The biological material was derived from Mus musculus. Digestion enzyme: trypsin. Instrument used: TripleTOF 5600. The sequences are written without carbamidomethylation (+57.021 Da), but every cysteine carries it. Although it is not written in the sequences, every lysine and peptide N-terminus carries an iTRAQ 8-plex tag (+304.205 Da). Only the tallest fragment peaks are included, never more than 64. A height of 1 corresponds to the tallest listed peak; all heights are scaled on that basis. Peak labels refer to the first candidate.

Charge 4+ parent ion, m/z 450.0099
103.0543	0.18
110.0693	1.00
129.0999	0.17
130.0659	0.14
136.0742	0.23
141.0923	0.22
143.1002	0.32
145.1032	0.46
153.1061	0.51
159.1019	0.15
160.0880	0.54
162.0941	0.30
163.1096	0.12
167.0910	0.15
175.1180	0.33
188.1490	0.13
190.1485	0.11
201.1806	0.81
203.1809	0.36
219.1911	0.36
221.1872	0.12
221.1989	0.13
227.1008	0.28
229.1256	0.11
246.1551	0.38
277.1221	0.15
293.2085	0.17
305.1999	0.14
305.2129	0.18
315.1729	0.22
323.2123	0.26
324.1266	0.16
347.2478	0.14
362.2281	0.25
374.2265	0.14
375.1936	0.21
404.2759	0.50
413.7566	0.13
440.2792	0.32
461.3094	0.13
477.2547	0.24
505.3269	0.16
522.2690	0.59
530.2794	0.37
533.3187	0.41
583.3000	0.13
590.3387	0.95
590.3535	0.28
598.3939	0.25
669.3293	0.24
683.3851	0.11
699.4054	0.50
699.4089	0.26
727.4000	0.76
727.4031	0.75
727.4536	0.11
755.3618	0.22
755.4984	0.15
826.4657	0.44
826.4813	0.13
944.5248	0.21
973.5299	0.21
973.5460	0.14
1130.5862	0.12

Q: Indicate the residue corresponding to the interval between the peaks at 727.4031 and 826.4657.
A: The observed gap, 99.0626, agrees with the residue mass of valine (V), 99.0684.

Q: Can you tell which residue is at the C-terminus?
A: Lysine [K].

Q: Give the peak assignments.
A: 598.3939 is y2; 404.2759 is b1; 533.3187 is b2; 590.3387 is b3; 727.4031 is b4; 826.4657 is b5; 973.5460 is b6; 505.3269 is a2; 699.4054 is a4; 324.1266 is EGH internal; 110.0693 is imm. H; 305.2129 is cleaved tag

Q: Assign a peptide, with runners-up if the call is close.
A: VEGHVFPEFK - 0.99

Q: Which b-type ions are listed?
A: b1, b2, b3, b4, b5 and b6.